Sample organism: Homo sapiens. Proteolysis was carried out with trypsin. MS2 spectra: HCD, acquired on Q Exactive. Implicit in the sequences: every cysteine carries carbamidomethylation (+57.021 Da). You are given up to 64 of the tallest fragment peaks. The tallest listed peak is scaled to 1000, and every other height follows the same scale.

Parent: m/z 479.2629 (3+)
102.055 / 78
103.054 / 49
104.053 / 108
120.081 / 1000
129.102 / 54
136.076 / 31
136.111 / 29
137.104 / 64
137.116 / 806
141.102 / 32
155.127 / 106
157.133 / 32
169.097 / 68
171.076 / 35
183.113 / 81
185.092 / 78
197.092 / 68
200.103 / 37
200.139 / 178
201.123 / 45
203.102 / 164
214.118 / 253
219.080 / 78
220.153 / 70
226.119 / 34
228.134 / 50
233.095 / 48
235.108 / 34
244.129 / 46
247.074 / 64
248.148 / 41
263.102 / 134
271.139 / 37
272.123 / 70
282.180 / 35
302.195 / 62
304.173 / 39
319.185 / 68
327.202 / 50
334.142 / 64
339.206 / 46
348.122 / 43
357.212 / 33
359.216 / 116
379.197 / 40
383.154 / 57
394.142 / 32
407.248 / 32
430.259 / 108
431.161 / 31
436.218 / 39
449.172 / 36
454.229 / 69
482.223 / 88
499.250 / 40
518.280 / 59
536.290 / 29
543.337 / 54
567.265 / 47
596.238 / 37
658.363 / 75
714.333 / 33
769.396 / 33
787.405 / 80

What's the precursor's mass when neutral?
From (m/z − 1.00728) × 3 we get 1434.767 Da.

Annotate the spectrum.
{"a1": 102.055, "immonium F": 120.081, "y1-H2O": 137.116, "y1": 155.127, "b2-H2O": 248.148, "internal AQA": 271.139, "y2": 302.195, "b3-H2O": 319.185, "y3": 359.216, "internal K[Label:13C(6)15N(2)]AQA": 407.248, "b5-H2O": 518.280, "b5": 536.290, "y5": 543.337, "y6": 658.363, "y7-H2O": 769.396, "y7": 787.405}

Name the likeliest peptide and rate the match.
EK[Label:13C(6)15N(2)]AQALEDLAGFK[Label:13C(6)15N(2)]
Certainty: 99%

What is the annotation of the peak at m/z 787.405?
m/z 787.405 represents y7, namely the last 7 residues (EDLAGFK), charge 1+.